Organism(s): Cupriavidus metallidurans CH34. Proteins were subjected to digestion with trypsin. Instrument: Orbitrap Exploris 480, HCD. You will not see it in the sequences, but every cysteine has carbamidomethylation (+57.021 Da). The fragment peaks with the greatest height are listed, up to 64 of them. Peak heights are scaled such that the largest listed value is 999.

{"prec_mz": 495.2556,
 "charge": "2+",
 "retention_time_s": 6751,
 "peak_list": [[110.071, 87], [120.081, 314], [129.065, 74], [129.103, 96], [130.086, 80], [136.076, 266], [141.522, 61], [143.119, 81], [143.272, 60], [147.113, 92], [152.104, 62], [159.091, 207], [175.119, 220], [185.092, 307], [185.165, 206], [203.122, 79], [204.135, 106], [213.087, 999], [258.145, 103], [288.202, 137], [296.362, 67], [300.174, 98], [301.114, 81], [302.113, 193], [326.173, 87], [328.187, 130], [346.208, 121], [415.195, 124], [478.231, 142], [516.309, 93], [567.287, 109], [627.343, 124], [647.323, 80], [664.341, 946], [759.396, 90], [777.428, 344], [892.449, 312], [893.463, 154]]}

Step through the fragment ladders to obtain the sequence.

The precursor has m/z 495.2556 and charge 2+, which gives a neutral mass of 988.497 Da.

y ions in order from the C-terminus, measured from water plus a proton (19.018):
y1 175.119: +156.101 = R
y? 567.287: +392.168 = residues left unassigned
y? 664.341: +97.054 = P
y? 777.428: +113.087 = L/I
y? 892.449: +115.021 = D
Gap from the last y ion to MH+: 97.05 = P

b ladder from the N-terminus, baseline proton = 1.007:
b2 213.087: +212.080 = a gap that may be D + P (this step gives no order)
b3 326.173: +113.086 = L/I

These steps get as far as PDLP<392.168>R, leaving the gaps open. Any L could be I.

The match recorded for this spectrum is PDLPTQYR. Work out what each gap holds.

The gap of 392.168 is TQY, calculated 392.170.
Calculated mass 988.498 Da; observed 988.497 Da.

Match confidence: 98%
Peaks accounted for:
136.08  immonium Y
175.12  y1
185.09  a2
213.09  b2
326.17  b3
567.29  y4
664.34  y5
777.43  y6
892.45  y7